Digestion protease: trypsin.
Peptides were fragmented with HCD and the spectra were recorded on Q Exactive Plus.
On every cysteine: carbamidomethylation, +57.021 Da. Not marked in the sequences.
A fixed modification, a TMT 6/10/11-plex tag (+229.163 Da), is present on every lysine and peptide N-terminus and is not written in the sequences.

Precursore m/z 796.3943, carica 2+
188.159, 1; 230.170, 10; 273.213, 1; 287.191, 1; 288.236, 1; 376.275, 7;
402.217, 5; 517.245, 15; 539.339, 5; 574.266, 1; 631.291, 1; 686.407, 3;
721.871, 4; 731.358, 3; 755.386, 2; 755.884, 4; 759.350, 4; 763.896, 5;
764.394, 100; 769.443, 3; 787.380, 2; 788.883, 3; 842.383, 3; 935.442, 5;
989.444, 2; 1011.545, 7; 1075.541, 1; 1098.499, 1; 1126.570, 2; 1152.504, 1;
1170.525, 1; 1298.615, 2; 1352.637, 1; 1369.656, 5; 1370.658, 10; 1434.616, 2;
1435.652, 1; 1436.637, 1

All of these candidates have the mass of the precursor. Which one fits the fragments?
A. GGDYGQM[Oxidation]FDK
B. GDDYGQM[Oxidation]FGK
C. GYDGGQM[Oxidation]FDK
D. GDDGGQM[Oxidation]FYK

Candidate D.

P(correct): 0.99
Peak annotations: 764.394 (precursor-CH4SO^2+) | 517.245 (b3) | 230.170 (whole tag) | 376.275 (y1) | 1011.545 (y7-CH4SO) | 402.217 (b2) | 539.339 (y2) | 759.350 (b6) | 769.443 (y4-CH4SO) | 842.383 (b7-CH4SO) | 686.407 (y3) | 1126.570 (y8-CH4SO) | 1075.541 (y7) | 631.291 (b5) | 287.191 (b1) | 574.266 (b4)